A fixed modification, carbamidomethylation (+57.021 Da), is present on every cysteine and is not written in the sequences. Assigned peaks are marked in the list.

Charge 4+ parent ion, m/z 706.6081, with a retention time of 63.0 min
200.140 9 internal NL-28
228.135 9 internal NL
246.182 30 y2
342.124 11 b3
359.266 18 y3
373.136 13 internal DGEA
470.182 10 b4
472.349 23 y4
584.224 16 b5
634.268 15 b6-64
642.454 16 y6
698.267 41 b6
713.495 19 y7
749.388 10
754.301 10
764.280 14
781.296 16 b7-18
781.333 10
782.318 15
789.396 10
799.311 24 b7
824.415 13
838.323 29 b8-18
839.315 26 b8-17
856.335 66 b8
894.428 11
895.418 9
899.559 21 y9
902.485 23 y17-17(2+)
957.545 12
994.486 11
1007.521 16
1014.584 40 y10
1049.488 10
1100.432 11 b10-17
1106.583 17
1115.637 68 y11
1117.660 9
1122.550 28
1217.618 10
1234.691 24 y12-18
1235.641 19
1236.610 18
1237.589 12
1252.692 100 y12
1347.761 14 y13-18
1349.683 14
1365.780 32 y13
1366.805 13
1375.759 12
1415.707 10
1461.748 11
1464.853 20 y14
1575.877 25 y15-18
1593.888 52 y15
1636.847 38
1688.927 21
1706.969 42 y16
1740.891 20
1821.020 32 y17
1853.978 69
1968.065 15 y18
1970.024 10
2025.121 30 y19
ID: M(ox)GHQNNTGFNLEVLHTDGEAGILIVK, 98%
PTMs: oxidation on M1
Theoretical neutral mass: 2822.4021 Da
Cleavages seen: 20 of 25
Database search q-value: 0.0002
Protein match: Large ribosomal subunit protein uL3m (CAALFM_CR00490WA, A0A1D8PRP6)
Taxon: Candida albicans
Neutral mass: 2822.403 Da
Residues whose order the peaks leave open: M1-H3, G18-E19, G21-I22, V25-K26

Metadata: Sample from Candida albicans. Recorded for this sample: strain: T0; genotype: wild type; material: cells; medium: YPD; time: exponential phase (OD 1.0-1.5). Peptides were generated by digestion with trypsin. Instrument = Q Exactive.